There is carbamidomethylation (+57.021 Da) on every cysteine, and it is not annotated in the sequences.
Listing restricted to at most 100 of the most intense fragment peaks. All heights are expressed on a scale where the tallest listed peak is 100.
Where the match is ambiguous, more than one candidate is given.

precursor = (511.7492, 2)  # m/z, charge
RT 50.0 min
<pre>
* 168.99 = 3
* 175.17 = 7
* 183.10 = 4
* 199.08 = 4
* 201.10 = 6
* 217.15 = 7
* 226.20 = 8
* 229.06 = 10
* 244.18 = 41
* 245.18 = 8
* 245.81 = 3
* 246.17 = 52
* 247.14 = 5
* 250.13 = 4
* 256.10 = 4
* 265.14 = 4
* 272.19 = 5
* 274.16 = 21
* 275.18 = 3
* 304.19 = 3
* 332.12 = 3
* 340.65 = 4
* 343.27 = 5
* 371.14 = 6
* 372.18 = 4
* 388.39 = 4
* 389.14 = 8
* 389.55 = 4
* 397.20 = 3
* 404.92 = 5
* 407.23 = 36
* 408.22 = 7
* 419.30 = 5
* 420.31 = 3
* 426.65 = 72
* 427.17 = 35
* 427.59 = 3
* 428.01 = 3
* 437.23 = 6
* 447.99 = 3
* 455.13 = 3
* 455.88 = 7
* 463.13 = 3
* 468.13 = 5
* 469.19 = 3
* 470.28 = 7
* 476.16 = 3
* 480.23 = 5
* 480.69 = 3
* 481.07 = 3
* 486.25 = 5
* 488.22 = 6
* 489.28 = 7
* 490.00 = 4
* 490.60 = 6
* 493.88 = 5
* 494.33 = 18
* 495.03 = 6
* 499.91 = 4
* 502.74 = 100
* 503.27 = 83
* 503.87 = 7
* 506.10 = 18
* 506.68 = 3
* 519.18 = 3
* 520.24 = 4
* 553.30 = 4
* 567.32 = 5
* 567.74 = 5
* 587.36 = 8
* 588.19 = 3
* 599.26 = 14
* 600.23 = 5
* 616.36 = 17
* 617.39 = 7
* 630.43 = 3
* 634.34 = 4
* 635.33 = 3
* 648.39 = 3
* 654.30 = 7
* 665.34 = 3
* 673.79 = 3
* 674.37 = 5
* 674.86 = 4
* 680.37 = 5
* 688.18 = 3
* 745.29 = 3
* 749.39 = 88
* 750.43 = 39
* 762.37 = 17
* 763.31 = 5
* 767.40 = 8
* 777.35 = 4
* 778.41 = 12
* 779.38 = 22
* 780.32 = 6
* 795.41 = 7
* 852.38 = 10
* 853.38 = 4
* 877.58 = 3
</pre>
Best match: CIDNIYPK (high, 99%)
Modified residues: only the fixed ones
Precursor mass error: -6.3 ppm
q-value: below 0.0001
Fragment assignments:
m/z 226.20: y2-H2O
m/z 244.18: y2
m/z 246.17: a2
m/z 256.10: b2-H2O
m/z 274.16: b2
m/z 371.14: b3-H2O
m/z 389.14: b3
m/z 407.23: y3
m/z 408.22: y3 isotope
m/z 502.74: parent-H2O^2
m/z 599.26: b5-NH3
m/z 600.23: b5-NH3 isotope
m/z 616.36: b5
m/z 634.34: y5
m/z 749.39: y6
m/z 750.43: y6 isotope
m/z 762.37: b6-NH3
m/z 763.31: b6-NH3 isotope
m/z 779.38: b6
m/z 780.32: b6 isotope

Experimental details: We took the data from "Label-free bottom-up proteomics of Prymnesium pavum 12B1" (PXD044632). The sample under study is from Prymnesium parvum. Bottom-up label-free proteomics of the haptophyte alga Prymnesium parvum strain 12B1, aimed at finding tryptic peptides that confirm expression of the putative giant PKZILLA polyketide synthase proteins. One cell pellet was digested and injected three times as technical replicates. Sample details: strain: 12B1; material: lyophilized cell pellet; extract: tryptic peptides (urea/SDS lysate). Protein digestion was performed with trypsin. Spectra were recorded on Orbitrap Fusion using CID fragmentation. Fragment tolerance: 0.5 m/z.